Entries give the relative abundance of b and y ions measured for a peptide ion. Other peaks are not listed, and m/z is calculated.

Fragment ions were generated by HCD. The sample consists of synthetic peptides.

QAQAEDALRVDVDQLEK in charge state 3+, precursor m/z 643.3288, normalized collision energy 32
mz[147.113] = 0.39 "y1"
mz[200.103] = 0.30 "b2"
mz[259.153] = 0.03 "y4^2"
mz[276.155] = 0.26 "y2"
mz[328.162] = 0.08 "b3"
mz[389.239] = 0.11 "y3"
mz[517.298] = 0.21 "y4"
mz[551.299] = 0.10 "y9^2"
mz[607.841] = 0.10 "y10^2"
mz[632.325] = 0.11 "y5"
mz[643.359] = 1.00 "y11^2"
mz[648.831] = 0.01 "b12^2"
mz[700.873] = 0.52 "y12^2"
mz[706.344] = 0.05 "b13^2"
mz[731.393] = 0.13 "y6"
mz[765.394] = 0.57 "y13^2"
mz[800.912] = 0.83 "y14^2"
mz[846.420] = 0.07 "y7"
mz[864.942] = 0.34 "y15^2"
mz[900.460] = 0.13 "y16^2"
mz[945.489] = 0.06 "y8"
mz[1101.590] = 0.01 "y9"
mz[1411.681] = 0.01 "b13"

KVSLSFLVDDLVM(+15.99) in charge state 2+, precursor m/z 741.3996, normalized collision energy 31
mz[166.053] = 1.00 "y1"
mz[228.171] = 0.02 "b2"
mz[265.122] = 0.54 "y2"
mz[315.203] = 0.03 "b3"
mz[378.206] = 0.03 "y3"
mz[388.239] = 0.02 "b7^2"
mz[428.287] = 0.05 "b4"
mz[437.773] = 0.03 "b8^2"
mz[495.287] = 0.01 "b9^2"
mz[515.319] = 0.03 "b5"
mz[552.800] = 0.05 "b10^2"
mz[608.260] = 0.01 "y5"
mz[609.342] = 0.01 "b11^2"
mz[662.387] = 0.09 "b6"
mz[707.328] = 0.03 "y6"
mz[775.471] = 0.19 "b7"
mz[820.412] = 0.02 "y7"
mz[874.540] = 0.15 "b8"
mz[989.567] = 0.07 "b9"
mz[1104.594] = 0.32 "b10"
mz[1217.678] = 0.33 "b11"
mz[1316.746] = 0.20 "b12"

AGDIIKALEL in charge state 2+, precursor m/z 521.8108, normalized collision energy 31
mz[129.066] = 0.29 "b2"
mz[132.102] = 0.65 "y1"
mz[244.093] = 1.00 "b3"
mz[357.177] = 0.40 "b4"
mz[470.261] = 0.28 "b5"
mz[573.361] = 0.47 "y5"
mz[598.356] = 0.11 "b6"
mz[669.393] = 0.31 "b7"
mz[686.445] = 0.74 "y6"
mz[782.477] = 0.40 "b8"
mz[911.520] = 0.30 "b9"
mz[914.556] = 0.10 "y8"
mz[971.577] = 0.09 "y9"

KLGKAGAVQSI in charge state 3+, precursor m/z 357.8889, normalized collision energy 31
mz[132.102] = 1.00 "y1"
mz[219.134] = 0.44 "y2"
mz[242.186] = 0.20 "b2"
mz[299.208] = 0.14 "b3"
mz[313.703] = 0.18 "b7^2"
mz[363.237] = 0.38 "b8^2"
mz[427.266] = 0.08 "b9^2"
mz[427.303] = 0.06 "b4"
mz[555.361] = 0.12 "b6"
mz[626.398] = 0.38 "b7"
mz[725.467] = 0.32 "b8"
mz[853.525] = 0.04 "b9"

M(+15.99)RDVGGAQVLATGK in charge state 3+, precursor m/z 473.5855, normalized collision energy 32
mz[147.113] = 0.16 "y1"
mz[204.134] = 0.31 "y2"
mz[210.089] = 0.01 "b3^2"
mz[245.155] = 0.04 "y5^2"
mz[288.134] = 0.06 "b5^2"
mz[294.689] = 0.01 "y6^2"
mz[304.144] = 0.02 "b2"
mz[305.182] = 0.53 "y3"
mz[316.645] = 0.10 "b6^2"
mz[352.163] = 0.20 "b7^2"
mz[358.719] = 0.02 "y7^2"
mz[376.219] = 0.60 "y4"
mz[394.237] = 0.01 "y8^2"
mz[416.193] = 0.09 "b8^2"
mz[419.171] = 0.09 "b3"
mz[465.727] = 0.04 "b9^2"
mz[489.303] = 0.82 "y5"
mz[518.239] = 0.10 "b4"
mz[522.269] = 0.01 "b10^2"
mz[575.261] = 0.19 "b5"
mz[588.372] = 0.62 "y6"
mz[632.282] = 1.00 "b6"
mz[703.319] = 0.54 "b7"
mz[716.430] = 0.15 "y7"
mz[831.378] = 0.45 "b8"
mz[930.446] = 0.07 "b9"

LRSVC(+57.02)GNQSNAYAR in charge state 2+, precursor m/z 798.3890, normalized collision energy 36
mz[175.119] = 1.00 "y1"
mz[246.156] = 0.10 "y2"
mz[270.192] = 0.33 "b2"
mz[357.224] = 0.10 "b3"
mz[409.219] = 0.07 "y3"
mz[458.227] = 0.11 "b8^2"
mz[480.257] = 0.12 "y4"
mz[594.299] = 0.52 "y5"
mz[616.324] = 0.09 "b5"
mz[673.345] = 0.07 "b6"
mz[681.331] = 0.30 "y6"
mz[741.847] = 0.12 "y13^2"
mz[787.388] = 0.20 "b7"
mz[809.390] = 0.11 "y7"
mz[915.447] = 0.09 "b8"
mz[923.433] = 0.10 "y8"
mz[980.454] = 0.53 "y9"
mz[1002.479] = 0.08 "b9"
mz[1116.521] = 0.32 "b10"
mz[1140.485] = 0.77 "y10"
mz[1187.559] = 0.40 "b11"
mz[1239.553] = 0.26 "y11"
mz[1326.586] = 0.70 "y12"
mz[1350.622] = 0.10 "b12"
mz[1421.659] = 0.21 "b13"

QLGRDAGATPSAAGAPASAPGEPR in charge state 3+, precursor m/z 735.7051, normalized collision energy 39
mz[175.119] = 0.11 "y1"
mz[242.150] = 0.02 "b2"
mz[272.172] = 0.69 "y2"
mz[278.148] = 0.04 "y5^2"
mz[299.171] = 0.05 "b3"
mz[385.201] = 0.02 "b8^2"
mz[401.214] = 0.02 "y3"
mz[435.725] = 0.03 "b9^2"
mz[441.227] = 0.05 "y9^2"
mz[458.236] = 0.02 "y4"
mz[505.257] = 0.02 "y11^2"
mz[527.767] = 0.02 "b11^2"
mz[540.775] = 0.02 "y12^2"
mz[555.289] = 0.41 "y5"
mz[570.299] = 0.04 "b5"
mz[576.294] = 0.01 "y13^2"
mz[626.326] = 0.12 "y6"
mz[627.315] = 0.03 "b14^2"
mz[641.337] = 0.03 "b6"
mz[698.358] = 0.04 "b7"
mz[713.358] = 0.28 "y7"
mz[769.395] = 0.15 "b8"
mz[784.395] = 0.19 "y8"
mz[870.443] = 0.34 "b9"
mz[881.448] = 1.00 "y9"
mz[952.485] = 0.07 "y10"
mz[967.496] = 0.01 "b10"
mz[1009.506] = 0.22 "y11"
mz[1054.528] = 0.03 "b11"
mz[1080.543] = 0.10 "y12"
mz[1125.565] = 0.03 "b12"
mz[1151.580] = 0.03 "y13"
mz[1238.612] = 0.02 "y14"
mz[1253.623] = 0.06 "b14"
mz[1324.660] = 0.06 "b15"

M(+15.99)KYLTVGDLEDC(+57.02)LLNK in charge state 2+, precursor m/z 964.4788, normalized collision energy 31
mz[147.113] = 0.21 "y1"
mz[261.156] = 0.64 "y2"
mz[276.138] = 1.00 "b2"
mz[374.240] = 0.29 "y3"
mz[439.201] = 0.93 "b3"
mz[487.324] = 0.13 "y4"
mz[552.285] = 0.24 "b4"
mz[647.354] = 0.36 "y5"
mz[653.333] = 0.09 "b5"
mz[752.401] = 0.15 "b6"
mz[762.381] = 0.29 "y6"
mz[891.424] = 0.18 "y7"
mz[924.450] = 0.14 "b8"
mz[1004.508] = 0.23 "y8"
mz[1176.557] = 0.56 "y10"
mz[1275.625] = 0.23 "y11"
mz[1376.673] = 0.34 "y12"
mz[1489.757] = 0.15 "y13"

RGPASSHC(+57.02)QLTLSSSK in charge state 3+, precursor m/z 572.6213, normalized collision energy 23
mz[147.113] = 0.17 "y1"
mz[234.145] = 0.17 "y2"
mz[321.177] = 0.17 "y3"
mz[347.175] = 0.61 "b7^2"
mz[408.209] = 0.22 "y4"
mz[427.190] = 0.78 "b8^2"
mz[469.252] = 0.06 "b5"
mz[491.220] = 1.00 "b9^2"
mz[512.261] = 0.67 "y9^2"
mz[521.293] = 0.17 "y5"
mz[547.762] = 0.67 "b10^2"
mz[556.284] = 0.39 "b6"
mz[580.790] = 0.28 "y10^2"
mz[598.285] = 0.39 "b11^2"
mz[622.341] = 0.56 "y6"
mz[654.828] = 0.22 "b12^2"
mz[693.343] = 0.67 "b7"
mz[698.344] = 0.22 "b13^2"
mz[735.425] = 0.44 "y7"
mz[780.378] = 0.11 "y15^2"
mz[785.376] = 0.11 "b15^2"
mz[863.483] = 0.44 "y8"
mz[1023.514] = 0.61 "y9"

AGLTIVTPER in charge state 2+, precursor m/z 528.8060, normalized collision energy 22
mz[175.119] = 0.01 "y1"
mz[242.150] = 0.13 "b3"
mz[343.198] = 0.24 "b4"
mz[357.711] = 0.02 "y6^2"
mz[401.214] = 0.18 "y3"
mz[408.235] = 0.11 "y7^2"
mz[456.282] = 0.22 "b5"
mz[464.777] = 0.07 "y8^2"
mz[502.262] = 0.47 "y4"
mz[555.350] = 0.12 "b6"
mz[601.330] = 1.00 "y5"
mz[656.398] = 0.05 "b7"
mz[714.414] = 0.36 "y6"
mz[815.462] = 0.28 "y7"

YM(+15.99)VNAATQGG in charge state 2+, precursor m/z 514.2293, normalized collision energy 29
mz[133.061] = 0.70 "y2"
mz[261.119] = 0.37 "y3"
mz[311.106] = 0.39 "b2"
mz[362.167] = 0.17 "y4"
mz[410.174] = 0.16 "b3"
mz[524.217] = 0.27 "b4"
mz[595.254] = 1.00 "b5"
mz[666.292] = 0.72 "b6"
mz[767.339] = 0.16 "b7"